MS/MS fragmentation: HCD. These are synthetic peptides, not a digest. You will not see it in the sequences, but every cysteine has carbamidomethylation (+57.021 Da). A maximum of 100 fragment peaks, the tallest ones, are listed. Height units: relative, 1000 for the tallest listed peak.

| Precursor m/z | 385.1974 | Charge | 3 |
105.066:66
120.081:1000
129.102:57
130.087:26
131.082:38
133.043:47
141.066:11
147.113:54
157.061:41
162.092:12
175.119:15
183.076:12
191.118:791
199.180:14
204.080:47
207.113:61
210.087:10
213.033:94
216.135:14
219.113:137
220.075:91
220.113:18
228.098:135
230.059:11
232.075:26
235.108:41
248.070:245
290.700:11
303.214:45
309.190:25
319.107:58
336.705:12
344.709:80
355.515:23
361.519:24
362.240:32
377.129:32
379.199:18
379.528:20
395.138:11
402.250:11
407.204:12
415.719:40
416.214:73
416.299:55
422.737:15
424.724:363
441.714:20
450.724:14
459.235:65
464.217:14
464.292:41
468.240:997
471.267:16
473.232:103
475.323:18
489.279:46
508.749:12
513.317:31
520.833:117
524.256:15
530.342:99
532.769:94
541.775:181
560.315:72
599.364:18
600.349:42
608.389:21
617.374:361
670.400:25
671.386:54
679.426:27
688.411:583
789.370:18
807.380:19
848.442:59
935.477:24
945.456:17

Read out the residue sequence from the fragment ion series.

For the precursor at m/z 385.1974 in charge state 3+, the neutral mass is 1152.570 Da.

y-ion series, C-terminus onward, starting at 19.018 (water plus a proton):
y1 147.113: +128.095 = K
y2 303.214: +156.101 = R
y3 416.299: +113.085 = L/I
y4 530.342: +114.043 = N
y5 617.374: +87.032 = S
y6 688.411: +71.037 = A
y7 848.442: +160.031 = C(+57.02)
y8 935.477: +87.035 = S
Remainder from the last y ion to MH+: 218.10 = maybe A + F; order not shown

That gives [gap 218.10]SCASNLRK; these steps do not settle the rest. I and L are not distinguished.

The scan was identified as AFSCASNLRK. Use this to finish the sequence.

The gap of 218.10 is AF, calculated 218.106.
Calculated mass 1152.571 Da; observed 1152.570 Da.

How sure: almost certain, 99%
Peaks accounted for: imm F = 120.081 | y1-H2O = 129.102 | y1-NH3 = 130.087 | imm C(cam) = 133.043 | y1 = 147.113 | a2 = 191.118 | int(CA-CO) = 204.080 | int(FS-CO) = 207.113 | b2 = 219.113 | int(SC-CO) = 220.075 | int(SC-H2O) = 230.059 | int(CA) = 232.075 | int(FS) = 235.108 | int(SC) = 248.070 | y2 = 303.214 | y5++ = 309.190 | int(SCA) = 319.107 | y6++ = 344.709 | y9+++ = 361.519 | int(FSC-H2O) = 377.129 | parent-H2O+++ = 379.199 | int(FSC) = 395.138 | y7-H2O++ = 415.719 | y7-NH3++ = 416.214 | y3 = 416.299 | y7++ = 424.724 | y8-H2O++ = 459.235 | y8++ = 468.240 | int(SNLR) = 471.267 | y4-NH3 = 513.317 | y4 = 530.342 | y9-H2O++ = 532.769 | y9++ = 541.775 | y5-H2O = 599.364 | y5-NH3 = 600.349 | y5 = 617.374 | y6-H2O = 670.400 | y6-NH3 = 671.386 | y6 = 688.411 | y7 = 848.442 | y8 = 935.477